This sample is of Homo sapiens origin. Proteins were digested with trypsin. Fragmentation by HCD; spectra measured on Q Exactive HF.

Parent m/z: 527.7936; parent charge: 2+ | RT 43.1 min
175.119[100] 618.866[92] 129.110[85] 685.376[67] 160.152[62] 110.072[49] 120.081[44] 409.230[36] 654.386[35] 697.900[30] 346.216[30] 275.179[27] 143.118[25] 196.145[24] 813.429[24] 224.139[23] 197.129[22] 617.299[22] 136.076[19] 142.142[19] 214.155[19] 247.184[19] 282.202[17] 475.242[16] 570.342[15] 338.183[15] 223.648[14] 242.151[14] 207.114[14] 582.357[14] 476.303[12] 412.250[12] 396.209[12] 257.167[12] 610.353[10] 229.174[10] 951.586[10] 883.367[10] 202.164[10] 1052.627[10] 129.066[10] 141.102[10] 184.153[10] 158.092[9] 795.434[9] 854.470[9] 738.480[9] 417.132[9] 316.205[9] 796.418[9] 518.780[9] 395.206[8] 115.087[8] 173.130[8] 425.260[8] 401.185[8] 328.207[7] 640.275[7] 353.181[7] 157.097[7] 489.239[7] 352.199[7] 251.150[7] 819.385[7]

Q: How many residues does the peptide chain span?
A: 8 residues in total.

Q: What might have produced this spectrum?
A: QLQPIHYR (99%)

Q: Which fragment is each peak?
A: [(175.119, "y1"), (338.183, "y2"), (475.242, "y3"), (685.376, "y5"), (813.429, "y6"), (242.151, "b2"), (158.092, "y1-NH3"), (796.418, "y6-NH3"), (224.139, "b2-H2O"), (352.199, "b3-H2O"), (353.181, "b3-NH3"), (214.155, "a2"), (518.780, "precursor-H2O++"), (110.072, "immonium H"), (136.076, "immonium Y")]

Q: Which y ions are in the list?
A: y1, y2, y3, y5 and y6.

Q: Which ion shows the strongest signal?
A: Identity of m/z 175.119: y1 - the last residue (R), charge 1+.

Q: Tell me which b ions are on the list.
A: b2.

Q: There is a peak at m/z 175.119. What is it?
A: Peak at m/z 175.119, assigned y1: the last residue (R), charge 1+.